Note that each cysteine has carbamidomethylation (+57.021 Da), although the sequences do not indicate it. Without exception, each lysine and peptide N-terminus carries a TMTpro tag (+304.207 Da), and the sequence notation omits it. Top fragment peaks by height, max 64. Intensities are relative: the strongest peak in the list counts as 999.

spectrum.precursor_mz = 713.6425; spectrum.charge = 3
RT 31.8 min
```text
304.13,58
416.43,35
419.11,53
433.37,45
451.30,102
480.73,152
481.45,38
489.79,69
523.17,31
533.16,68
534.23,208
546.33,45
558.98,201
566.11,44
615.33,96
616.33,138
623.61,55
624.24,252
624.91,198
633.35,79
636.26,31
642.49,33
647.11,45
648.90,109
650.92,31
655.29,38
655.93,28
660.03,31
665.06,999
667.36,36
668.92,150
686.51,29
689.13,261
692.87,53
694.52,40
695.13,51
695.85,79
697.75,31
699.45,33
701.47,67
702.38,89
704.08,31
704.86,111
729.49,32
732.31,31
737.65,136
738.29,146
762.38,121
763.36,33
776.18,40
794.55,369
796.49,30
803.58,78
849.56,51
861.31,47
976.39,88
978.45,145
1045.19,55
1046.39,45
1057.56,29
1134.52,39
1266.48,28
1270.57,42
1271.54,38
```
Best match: QLSESESS[Phospho]LEMDDER (75%) or QLSESES[Phospho]SLEMDDER (20%)
Protein match: Coiled-coil domain-containing protein 6 (Ccdc6, D3YZP9)
Species: Mus musculus
Observed mass: 2137.906 Da
Interpreted peaks for the first candidate: y2 304.13 | y3 419.11 | b1 433.37 | y4 534.23 | b2 546.33 | b3-18 615.33 | b3-17 616.33 | b9-98(2+) 624.24 | b3 633.35 | y5 665.06 | y11(2+) or b10-98(2+) 689.13 | y12-98(2+) 704.86 | b10(2+) 738.29 | b4 762.38 | b4 M+1 763.36 | b11-18(2+) 794.55 | b5 849.56 | y8-98 976.39 | b6 978.45 | b8-98 1134.52

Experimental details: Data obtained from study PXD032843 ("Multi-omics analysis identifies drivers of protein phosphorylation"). This sample is of Mus musculus origin. Sample details: strain: Collaborative Cross strains (mixed in multiplex); material: kidney; treatment: fasted 6 hours; extract: Fe-NTA phosphopeptide enrichment; multiplexed samples: male and female mice of 58 Collaborative Cross strains plus pooled reference. Protein cleavage by trypsin. The technique used to fragment the peptides was CID. Fragment masses are of low resolution, good to about 0.5 m/z.